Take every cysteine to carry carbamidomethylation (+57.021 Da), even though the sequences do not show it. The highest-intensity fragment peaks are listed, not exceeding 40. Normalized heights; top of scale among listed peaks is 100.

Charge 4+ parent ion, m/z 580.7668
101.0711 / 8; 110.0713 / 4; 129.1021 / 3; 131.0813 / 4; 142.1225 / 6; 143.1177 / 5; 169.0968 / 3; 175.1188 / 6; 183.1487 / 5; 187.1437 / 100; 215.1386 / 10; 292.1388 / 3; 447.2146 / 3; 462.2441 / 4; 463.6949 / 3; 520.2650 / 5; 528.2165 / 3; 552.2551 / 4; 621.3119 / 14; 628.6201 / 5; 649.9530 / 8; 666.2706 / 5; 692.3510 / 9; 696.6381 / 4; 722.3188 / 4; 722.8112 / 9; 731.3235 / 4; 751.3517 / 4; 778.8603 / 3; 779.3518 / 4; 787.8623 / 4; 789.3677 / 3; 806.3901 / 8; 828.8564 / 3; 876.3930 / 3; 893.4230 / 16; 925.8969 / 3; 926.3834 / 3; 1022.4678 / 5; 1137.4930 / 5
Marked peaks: 110.0713 -> Imm-H, 175.1188 -> y1, 187.1437 -> a2, 215.1386 -> b2, 292.1388 -> int(PGH), 447.2146 -> y8++, 462.2441 -> int(PGHGI), 520.2650 -> y4, 621.3119 -> y5, 649.9530 -> y18+++, 692.3510 -> y6, 789.3677 -> y7-NH3, 806.3901 -> y7, 828.8564 -> y15++, 876.3930 -> y8-NH3, 893.4230 -> y8, 925.8969 -> y17++, 1022.4678 -> y9, 1137.4930 -> y10
Candidate sequences:
1. TIASPGHGIM(+15.99)AMDESNATCGKR: 0.70
2. TIASPGHGIMAM(+15.99)DESNATCGKR: 0.30
Localization is not certain.
Observed mass: 2319.038 Da

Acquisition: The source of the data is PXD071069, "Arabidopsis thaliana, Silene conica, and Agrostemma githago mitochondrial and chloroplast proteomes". Sample conditions: organism: Arabidopsis thaliana; strain: Col-0; material: purified chloroplasts from rosette leaves; time: about 9 weeks after sowing; medium: potting mix, short day (10 h light); extract: PreOmics iST lysis, S-trap tryptic digest. Digestion was done with trypsin. Measured on Q Exactive HF (HCD).